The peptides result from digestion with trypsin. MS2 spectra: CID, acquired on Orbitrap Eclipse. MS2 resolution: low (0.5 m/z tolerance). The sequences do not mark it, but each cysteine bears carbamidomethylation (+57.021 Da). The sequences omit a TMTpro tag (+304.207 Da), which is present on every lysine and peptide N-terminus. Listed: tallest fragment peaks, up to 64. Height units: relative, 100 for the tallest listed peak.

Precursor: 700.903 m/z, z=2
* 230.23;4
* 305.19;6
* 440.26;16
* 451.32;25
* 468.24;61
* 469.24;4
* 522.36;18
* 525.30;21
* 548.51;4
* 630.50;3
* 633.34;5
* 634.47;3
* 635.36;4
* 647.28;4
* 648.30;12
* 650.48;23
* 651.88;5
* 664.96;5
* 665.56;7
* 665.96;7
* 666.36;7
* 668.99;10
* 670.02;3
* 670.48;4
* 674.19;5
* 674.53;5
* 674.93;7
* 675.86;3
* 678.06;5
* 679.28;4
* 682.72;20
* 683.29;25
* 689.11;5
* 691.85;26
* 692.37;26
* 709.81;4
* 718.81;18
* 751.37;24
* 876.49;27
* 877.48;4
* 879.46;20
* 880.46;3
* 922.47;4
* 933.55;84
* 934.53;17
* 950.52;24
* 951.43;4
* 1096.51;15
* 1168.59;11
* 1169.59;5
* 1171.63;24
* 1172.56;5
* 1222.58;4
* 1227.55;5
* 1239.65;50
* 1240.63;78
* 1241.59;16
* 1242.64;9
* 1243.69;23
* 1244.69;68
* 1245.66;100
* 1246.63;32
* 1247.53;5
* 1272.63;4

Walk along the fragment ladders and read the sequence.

Since the precursor at m/z 700.903 has charge 2+, its neutral mass is 1399.791 Da.

y ladder from the C-terminus, baseline water + proton = 19.018:
y1 451.32: +432.30 = K(+304.21)
y2 522.36: +71.04 = A
y3 650.48: +128.12 = Q
y5 876.49: +226.01 = a gap that fits E + P, or L/I + L/I (order open)
y6 933.55: +57.06 = G
Last y ion to MH+: 467.25 = Y with the terminal +304.21

b fragments, read from the N-terminus, starting with one proton (1.007):
b1 468.24: +467.23 = Y with the terminal +304.21
b2 525.30: +57.06 = G
b4 751.37: +226.07 = a gap that fits E + P, or L/I + L/I (order open)
b5 879.46: +128.09 = Q
b6 950.52: +71.06 = A
From: last b ion; to: whole peptide (MH+ - H2O); difference: 432.27 = K(+304.21)

Reading, N- to C-terminus: YG[226.07]QAK (unresolved stretches are given as masses).

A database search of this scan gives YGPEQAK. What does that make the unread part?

The gap of 226.07 is PE, calculated 226.095.
Its calculated mass is 1399.796 Da, and the precursor gives 1399.791.

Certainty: 98%
Marked peaks: 440.26 a1, 451.32 y1, 468.24 b1, 469.24 b1 iso1, 522.36 y2, 525.30 b2, 633.34 y3-NH3, 650.48 y3, 691.85 precursor-H2O(2+), 751.37 b4, 876.49 y5, 877.48 y5 iso1, 879.46 b5, 880.46 b5 iso1, 922.47 a6, 933.55 y6, 934.53 y6 iso1, 950.52 b6, 951.43 b6 iso1